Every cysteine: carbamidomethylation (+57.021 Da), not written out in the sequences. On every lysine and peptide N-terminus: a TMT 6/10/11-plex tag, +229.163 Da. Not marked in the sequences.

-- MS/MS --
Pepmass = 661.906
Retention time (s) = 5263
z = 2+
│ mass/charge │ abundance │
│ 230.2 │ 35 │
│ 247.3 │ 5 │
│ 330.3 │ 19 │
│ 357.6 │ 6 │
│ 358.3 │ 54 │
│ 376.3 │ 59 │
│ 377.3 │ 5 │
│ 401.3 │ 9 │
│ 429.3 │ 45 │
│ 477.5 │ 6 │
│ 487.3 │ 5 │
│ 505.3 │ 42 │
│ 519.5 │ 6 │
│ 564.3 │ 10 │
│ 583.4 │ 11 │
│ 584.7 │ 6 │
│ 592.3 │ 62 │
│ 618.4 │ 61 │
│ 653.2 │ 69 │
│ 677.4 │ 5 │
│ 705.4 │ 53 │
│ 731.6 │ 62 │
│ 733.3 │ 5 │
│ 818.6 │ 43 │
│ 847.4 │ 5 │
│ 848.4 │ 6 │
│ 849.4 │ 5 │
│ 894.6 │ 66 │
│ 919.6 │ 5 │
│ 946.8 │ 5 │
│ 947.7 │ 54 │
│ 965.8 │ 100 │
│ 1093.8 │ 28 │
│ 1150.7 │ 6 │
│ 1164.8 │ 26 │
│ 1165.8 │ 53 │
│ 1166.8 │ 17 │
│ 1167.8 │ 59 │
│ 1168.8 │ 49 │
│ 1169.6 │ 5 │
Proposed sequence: QAYLLEK
Assignment confidence: 99%
Modified residues: only the fixed ones
Explained intensity: 71%
Bonds covered: 6 of 6
Taxon: Paratrimastix pyriformis
Measured neutral mass: 1321.797 Da
Stretches of unproven order: none
Fragment matches:
376.3 → y1
505.3 → y2
618.4 → y3
731.6 → y4
894.6 → y5
965.8 → y6
358.3 → b1
429.3 → b2
592.3 → b3
705.4 → b4
818.6 → b5
947.7 → b6
487.3 → y2-H2O
330.3 → a1
401.3 → a2
564.3 → a3
677.4 → a4
919.6 → a6
653.2 → prec-H2O²⁺
377.3 → y1 iso1

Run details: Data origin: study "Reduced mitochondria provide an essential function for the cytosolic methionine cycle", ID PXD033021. The sample was sourced from Paratrimastix pyriformis. Differential centrifugation fractions (9 pellets plus cytosol); SP3 trypsin digestion; TMT10plex labelling; pooled and high-pH reversed-phase fractionated into 8 fractions; nanoLC on 50 cm EASY-Spray column, Orbitrap Fusion SPS-MS3. Sample details: material: cells; tmt channels: differential centrifugation subcellular fractions (LOPIT). Protease used: trypsin. Run on Orbitrap Fusion, fragmented with CID. Low-resolution MS/MS; allow 0.5 m/z on fragment masses.